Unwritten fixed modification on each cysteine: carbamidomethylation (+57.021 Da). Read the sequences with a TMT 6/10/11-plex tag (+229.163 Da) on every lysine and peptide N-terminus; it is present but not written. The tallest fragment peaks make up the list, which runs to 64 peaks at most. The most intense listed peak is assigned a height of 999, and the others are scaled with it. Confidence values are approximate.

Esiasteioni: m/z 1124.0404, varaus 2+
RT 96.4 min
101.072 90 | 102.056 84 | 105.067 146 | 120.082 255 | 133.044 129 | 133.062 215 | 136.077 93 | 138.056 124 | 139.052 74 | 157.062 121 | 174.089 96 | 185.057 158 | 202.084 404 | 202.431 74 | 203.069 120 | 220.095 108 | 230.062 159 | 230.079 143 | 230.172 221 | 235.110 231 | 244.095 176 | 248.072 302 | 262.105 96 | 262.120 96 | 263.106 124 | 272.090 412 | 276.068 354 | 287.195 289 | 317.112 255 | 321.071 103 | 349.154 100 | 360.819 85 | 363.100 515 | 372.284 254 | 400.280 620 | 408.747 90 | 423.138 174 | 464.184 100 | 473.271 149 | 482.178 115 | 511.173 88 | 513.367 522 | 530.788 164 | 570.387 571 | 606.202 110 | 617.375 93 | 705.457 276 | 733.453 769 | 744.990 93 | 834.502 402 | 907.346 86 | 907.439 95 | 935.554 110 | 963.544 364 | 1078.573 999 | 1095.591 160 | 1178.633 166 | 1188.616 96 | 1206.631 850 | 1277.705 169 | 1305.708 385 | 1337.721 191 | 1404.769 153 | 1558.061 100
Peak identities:
- 133.06: y1 +N
- 220.10: y2 +S
- 287.20: b1 +G
- 400.28: b2 +I
- 513.37: b3 +L
- 570.39: b4 +G
- 733.45: b5 +Y
- 834.50: b6 +T
- 963.54: b7 +E
- 1078.57: b8 +D
- 1206.63: b9 +Q
- 1305.71: b10 +V
- 1404.77: b11 +V
- 202.08: y2-H2O
- 203.07: y2-NH3
- 317.11: y3-NH3
- 464.18: y4-NH3
- 1188.62: b9-H2O
- 372.28: a2
- 705.46: a5
- 935.55: a7
- 1178.63: a9
- 1277.71: a10
- 230.06: internal-SC-H2O
- 235.11: internal-DF-CO
- 244.10: internal-DQ
- 248.07: internal-SC
- 262.12: internal-FN
- 263.11: internal-DF
- 276.07: internal-CD
- 349.15: internal-FNS
- 363.10: internal-SCD
- 423.14: internal-CDF
- 101.07: imm(Q)
- 102.06: imm(E)
- 120.08: imm(F)
- 133.04: imm(C(cam))
- 136.08: imm(Y)
- 230.17: cleaved tag
Peptide matches:
  GILGYTEDQVVSCDFNSN [99%]
Modified residues: only the fixed ones
Elemental formula: C93[13C]4H148N23[15N]O35S
Backbone bonds with an ion: 13 of 17
Measured neutral mass: 2246.066 Da
Residues whose order the peaks leave open: S12-N16

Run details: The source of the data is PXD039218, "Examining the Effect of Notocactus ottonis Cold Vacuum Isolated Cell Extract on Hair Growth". Sample conditions: organism: Mus musculus; material: skin; treatment: vehicle (propylene glycol, ethanol, water); time: 1 week; fraction: 4. Cleaved with trypsin. Fragment spectra were generated by HCD and measured on Q Exactive.